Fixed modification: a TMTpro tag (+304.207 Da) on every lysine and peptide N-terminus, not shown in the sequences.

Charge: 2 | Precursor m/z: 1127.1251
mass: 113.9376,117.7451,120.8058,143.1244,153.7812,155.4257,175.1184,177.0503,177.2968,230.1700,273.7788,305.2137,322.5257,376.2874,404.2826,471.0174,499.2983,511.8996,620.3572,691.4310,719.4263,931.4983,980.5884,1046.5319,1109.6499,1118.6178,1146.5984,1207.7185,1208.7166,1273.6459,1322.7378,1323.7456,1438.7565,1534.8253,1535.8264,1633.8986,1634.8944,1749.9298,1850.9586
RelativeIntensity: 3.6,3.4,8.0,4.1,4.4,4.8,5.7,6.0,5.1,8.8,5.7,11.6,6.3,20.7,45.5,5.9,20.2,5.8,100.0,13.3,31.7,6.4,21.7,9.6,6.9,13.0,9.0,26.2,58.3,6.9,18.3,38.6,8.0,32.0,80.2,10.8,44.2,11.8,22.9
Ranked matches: {"VTDVPDDVQPIASLPGVAR": 0.90}
PTMs: only the fixed ones
Chemical formula: C93[13C]7H166N24[15N]2O32
Precursor error: +0.9 ppm
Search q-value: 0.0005
Ion assignments: 175.1184 (y1); 499.2983 (y5); 980.5884 (y10); 1207.7185 (y12); 1322.7378 (y13); 1534.8253 (y15); 1633.8986 (y16); 404.2826 (b1); 620.3572 (b3); 719.4263 (b4); 931.4983 (b6); 1046.5319 (b7); 1273.6459 (b9); 376.2874 (a1); 691.4310 (a4); 1118.6178 (p-NH3^2); 305.2137 (intact tag)

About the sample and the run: organism=Mus musculus. The sample: strain: C57BL/6J; genotype: wild type; mixed in run: ages 6, 15, 24 and 30 months. Digestion of the proteins employed trypsin. Instrument | Orbitrap Fusion Lumos.